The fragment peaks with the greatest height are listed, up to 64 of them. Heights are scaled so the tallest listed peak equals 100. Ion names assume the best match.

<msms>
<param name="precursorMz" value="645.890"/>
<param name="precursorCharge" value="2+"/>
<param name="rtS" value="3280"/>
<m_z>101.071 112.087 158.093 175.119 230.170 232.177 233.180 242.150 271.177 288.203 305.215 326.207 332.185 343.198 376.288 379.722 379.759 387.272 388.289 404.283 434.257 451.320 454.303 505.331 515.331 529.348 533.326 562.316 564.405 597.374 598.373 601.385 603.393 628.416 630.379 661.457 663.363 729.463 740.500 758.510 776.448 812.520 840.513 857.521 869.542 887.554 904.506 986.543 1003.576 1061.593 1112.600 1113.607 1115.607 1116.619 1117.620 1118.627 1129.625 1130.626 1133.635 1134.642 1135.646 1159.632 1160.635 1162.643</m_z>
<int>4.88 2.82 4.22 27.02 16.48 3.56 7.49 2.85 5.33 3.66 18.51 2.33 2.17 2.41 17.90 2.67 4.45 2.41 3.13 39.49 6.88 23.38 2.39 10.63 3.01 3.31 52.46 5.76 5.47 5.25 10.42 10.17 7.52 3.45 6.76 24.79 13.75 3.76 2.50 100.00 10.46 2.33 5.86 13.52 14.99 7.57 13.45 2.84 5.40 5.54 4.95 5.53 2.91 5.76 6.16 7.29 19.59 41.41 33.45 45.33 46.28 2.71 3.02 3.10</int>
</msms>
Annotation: {"101.071": "imm(Q)", "112.087": "imm(R-NH3)", "158.093": "y1-NH3", "175.119": "y1", "271.177": "y2-NH3", "288.203": "y2", "305.215": "whole tag", "387.272": "y3", "434.257": "b1", "515.331": "y4", "562.316": "b2", "628.416": "y5", "663.363": "b3", "729.463": "y6", "776.448": "b4", "857.521": "y7", "904.506": "b5", "986.543": "b6-NH3", "1003.576": "b6"}
Likeliest peptide: [TMTpro]-EQTLQVLR
Confidence in the match: 0.99
Other candidates: none close
Mods: a TMTpro tag on the N-terminus
Calculated mass: 1289.7628 Da
Matched intensity: 19%
Cleavages seen: 7 of 7
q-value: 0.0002
Measured neutral mass: 1289.765 Da

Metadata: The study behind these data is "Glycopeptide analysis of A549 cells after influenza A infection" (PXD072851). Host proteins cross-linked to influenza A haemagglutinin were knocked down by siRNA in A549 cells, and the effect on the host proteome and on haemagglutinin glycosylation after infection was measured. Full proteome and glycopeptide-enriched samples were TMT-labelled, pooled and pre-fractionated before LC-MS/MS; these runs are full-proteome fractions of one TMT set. Experimental condition: organism: Homo sapiens; influenza A virus; strain: A549; material: cells; fraction: F13. Cleaved with trypsin. Peptides were fragmented with HCD.